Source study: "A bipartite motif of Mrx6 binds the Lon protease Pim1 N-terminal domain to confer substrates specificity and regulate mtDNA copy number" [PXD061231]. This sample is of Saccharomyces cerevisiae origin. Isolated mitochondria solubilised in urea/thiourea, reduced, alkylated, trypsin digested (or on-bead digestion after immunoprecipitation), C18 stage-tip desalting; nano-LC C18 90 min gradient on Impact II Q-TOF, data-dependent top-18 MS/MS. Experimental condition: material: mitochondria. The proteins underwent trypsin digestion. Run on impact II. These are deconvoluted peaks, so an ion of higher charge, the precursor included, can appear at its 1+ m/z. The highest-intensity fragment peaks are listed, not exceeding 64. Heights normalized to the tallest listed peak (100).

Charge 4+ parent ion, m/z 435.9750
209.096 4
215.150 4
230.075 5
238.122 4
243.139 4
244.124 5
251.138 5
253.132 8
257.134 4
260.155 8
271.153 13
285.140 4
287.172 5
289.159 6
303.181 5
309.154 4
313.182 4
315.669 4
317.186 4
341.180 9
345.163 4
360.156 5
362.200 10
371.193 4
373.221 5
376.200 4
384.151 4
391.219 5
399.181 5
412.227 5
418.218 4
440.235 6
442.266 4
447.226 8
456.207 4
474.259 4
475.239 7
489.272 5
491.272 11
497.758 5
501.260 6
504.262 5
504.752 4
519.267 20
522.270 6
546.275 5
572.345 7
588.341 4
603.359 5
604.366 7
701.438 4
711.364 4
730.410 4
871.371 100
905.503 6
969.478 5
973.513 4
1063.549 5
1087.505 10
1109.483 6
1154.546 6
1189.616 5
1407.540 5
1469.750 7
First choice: ELQANDPDKASPLTNK - 0.90
Mods: none | Elemental formula: C73H121N21O28 | Calculated monoisotopic mass: 1739.8690 Da | Precursor error: +1.1 ppm | Intensity explained: 6% | Cleavages seen: 5 of 15 | Protein match: Acyl-coenzyme A oxidase (POX1, P13711) | Residues: 109-124 | Protein's organism: Saccharomyces cerevisiae
Assigned peaks: y3 362.20; b3 371.19; y5 572.35; y7 730.41; y9 973.51